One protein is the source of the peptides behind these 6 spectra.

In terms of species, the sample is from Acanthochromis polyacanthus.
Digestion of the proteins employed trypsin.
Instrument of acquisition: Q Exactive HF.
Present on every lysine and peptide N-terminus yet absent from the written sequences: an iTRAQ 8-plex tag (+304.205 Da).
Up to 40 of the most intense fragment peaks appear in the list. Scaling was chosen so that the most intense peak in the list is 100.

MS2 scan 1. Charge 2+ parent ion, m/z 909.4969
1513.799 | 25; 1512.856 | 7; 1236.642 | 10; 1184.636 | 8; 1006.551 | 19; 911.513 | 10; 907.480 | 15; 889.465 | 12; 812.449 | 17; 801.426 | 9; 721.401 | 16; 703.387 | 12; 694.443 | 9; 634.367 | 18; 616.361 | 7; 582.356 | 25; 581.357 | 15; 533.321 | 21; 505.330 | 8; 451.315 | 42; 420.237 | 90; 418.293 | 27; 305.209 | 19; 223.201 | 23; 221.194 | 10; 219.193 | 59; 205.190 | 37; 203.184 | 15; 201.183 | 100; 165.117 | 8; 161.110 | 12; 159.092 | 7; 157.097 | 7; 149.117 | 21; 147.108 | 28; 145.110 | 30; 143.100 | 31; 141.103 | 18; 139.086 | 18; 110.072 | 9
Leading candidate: DLTSWVTEMK, probability 0.99
Annotated peaks: 159.092 (immonium W) | 305.209 (tag ion) | 420.237 (b(1)) | 451.315 (y(1)) | 505.330 (a(2)) | 533.321 (b(2)) | 582.356 (y(2)) | 616.361 (b(3)-H2O) | 634.367 (b(3)) | 703.387 (b(4)-H2O) | 721.401 (b(4)) | 812.449 (y(4)) | 889.465 (b(5)-H2O) | 907.480 (b(5)) | 911.513 (y(5)) | 1006.551 (b(6)) | 1184.636 (y(7)) | 1236.642 (b(8))

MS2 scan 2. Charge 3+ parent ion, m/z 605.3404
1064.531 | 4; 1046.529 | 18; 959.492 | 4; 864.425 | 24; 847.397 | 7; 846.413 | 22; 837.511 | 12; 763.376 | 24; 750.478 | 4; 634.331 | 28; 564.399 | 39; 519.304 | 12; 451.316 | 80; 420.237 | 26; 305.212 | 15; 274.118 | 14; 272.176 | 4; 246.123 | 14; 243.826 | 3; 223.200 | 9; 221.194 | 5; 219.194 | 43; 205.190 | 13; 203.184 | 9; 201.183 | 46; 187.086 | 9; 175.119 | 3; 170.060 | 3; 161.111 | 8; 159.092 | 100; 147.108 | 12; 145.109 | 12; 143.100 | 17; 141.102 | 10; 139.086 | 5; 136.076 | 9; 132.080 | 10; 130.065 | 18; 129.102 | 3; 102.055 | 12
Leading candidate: DVDETISWIK, probability 0.99
Annotated peaks: 102.055 (immonium E) | 159.092 (immonium W) | 246.123 (internal SW-CO) | 274.118 (internal SW) | 305.212 (tag ion) | 420.237 (b(1)) | 451.316 (y(1)) | 519.304 (b(2)) | 564.399 (y(2)) | 634.331 (b(3)) | 750.478 (y(3)) | 763.376 (b(4)) | 837.511 (y(4)) | 846.413 (b(5)-H2O) | 864.425 (b(5)) | 959.492 (b(6)-H2O) | 1046.529 (b(7)-H2O) | 1064.531 (b(7))

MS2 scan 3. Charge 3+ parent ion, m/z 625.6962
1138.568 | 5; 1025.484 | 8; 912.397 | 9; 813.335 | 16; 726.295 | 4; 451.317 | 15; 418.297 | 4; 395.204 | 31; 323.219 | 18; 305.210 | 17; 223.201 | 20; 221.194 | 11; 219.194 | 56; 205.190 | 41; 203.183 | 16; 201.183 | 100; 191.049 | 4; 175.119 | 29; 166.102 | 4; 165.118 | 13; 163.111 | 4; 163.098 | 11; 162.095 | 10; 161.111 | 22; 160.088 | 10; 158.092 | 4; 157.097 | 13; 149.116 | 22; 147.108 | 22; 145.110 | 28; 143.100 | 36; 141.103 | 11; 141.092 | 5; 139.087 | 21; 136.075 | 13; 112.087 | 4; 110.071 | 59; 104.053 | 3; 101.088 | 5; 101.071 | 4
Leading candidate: KLLVSSEDYGR, probability 0.99
Annotated peaks: 112.087 (immonium R-NH3) | 136.075 (immonium Y) | 158.092 (y(1)-NH3) | 175.119 (y(1)) | 305.210 (tag ion) | 395.204 (y(3)) | 726.295 (y(6)) | 813.335 (y(7)) | 912.397 (y(8)) | 1025.484 (y(9)) | 1138.568 (y(10))

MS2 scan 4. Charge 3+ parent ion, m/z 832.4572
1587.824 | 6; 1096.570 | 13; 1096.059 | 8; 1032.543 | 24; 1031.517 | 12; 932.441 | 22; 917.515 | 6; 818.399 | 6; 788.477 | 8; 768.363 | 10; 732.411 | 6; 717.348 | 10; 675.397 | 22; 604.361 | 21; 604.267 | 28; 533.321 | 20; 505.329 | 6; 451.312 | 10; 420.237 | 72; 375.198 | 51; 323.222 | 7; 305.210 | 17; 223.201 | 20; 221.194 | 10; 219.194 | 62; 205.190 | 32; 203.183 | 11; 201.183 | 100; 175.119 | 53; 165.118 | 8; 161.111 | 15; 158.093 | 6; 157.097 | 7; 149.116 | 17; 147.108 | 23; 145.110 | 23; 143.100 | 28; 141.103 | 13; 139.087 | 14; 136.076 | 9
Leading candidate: DLAALEDKVNTLGGDAER, probability 0.99
Annotated peaks: 158.093 (y(1)-NH3) | 175.119 (y(1)) | 305.210 (tag ion) | 375.198 (y(3)) | 420.237 (b(1)) | 505.329 (a(2)) | 533.321 (b(2)) | 604.267 (y(6)) | 604.361 (b(3)) | 675.397 (b(4)) | 717.348 (y(7)) | 732.411 (y(11)++) | 788.477 (b(5)) | 818.399 (y(8)) | 917.515 (b(6)) | 932.441 (y(9)) | 1031.517 (y(10)) | 1032.543 (b(7))

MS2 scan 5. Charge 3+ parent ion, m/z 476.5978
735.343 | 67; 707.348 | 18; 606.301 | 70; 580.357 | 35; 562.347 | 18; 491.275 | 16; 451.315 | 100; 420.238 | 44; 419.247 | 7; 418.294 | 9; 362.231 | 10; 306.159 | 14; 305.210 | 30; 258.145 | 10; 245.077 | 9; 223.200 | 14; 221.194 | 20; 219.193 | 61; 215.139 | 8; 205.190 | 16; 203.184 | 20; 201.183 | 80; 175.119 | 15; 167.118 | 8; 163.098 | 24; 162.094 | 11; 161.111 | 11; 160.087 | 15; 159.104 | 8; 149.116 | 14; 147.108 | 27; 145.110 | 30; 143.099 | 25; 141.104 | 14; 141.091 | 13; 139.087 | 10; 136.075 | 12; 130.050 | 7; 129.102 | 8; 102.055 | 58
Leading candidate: DADELEK, probability 0.99
Annotated peaks: 102.055 (immonium E) | 305.210 (tag ion) | 420.238 (b(1)) | 451.315 (y(1)) | 491.275 (b(2)) | 562.347 (y(2)-H2O) | 580.357 (y(2)) | 606.301 (b(3)) | 707.348 (a(4)) | 735.343 (b(4))

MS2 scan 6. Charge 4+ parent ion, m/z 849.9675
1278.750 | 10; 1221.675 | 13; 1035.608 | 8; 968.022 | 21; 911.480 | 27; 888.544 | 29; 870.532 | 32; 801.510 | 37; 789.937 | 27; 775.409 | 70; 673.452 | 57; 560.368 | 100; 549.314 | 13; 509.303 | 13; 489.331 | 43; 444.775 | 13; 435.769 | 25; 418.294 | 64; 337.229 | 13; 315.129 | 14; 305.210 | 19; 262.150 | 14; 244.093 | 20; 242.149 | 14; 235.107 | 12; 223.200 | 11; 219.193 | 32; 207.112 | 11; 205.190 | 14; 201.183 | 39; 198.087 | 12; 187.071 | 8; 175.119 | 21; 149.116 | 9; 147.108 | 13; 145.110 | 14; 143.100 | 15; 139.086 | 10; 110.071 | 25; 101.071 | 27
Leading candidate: IAALQSFADQLIGADHYAKPEIFNR, probability 0.99
Annotated peaks: 101.071 (immonium Q) | 110.071 (immonium H) | 175.119 (y(1)) | 187.071 (internal AD) | 207.112 (internal SF-CO) | 235.107 (internal SF) | 242.149 (internal LQ) | 244.093 (internal DQ) | 305.210 (tag ion) | 315.129 (internal ADQ) | 418.294 (b(1)) | 489.331 (b(2)) | 549.314 (y(4)) | 560.368 (b(3)) | 673.452 (b(4)) | 775.409 (y(6)) | 789.937 (y(10)++) | 801.510 (b(5)) | 870.532 (b(6)-H2O) | 888.544 (b(6)) | 911.480 (y(13)++) | 968.022 (y(14)++) | 1035.608 (b(7)) | 1221.675 (b(9)) | 1278.750 (y(8))

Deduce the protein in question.
Spectrin alpha chain, non-erythrocytic 1 (A0A3Q1EVZ1).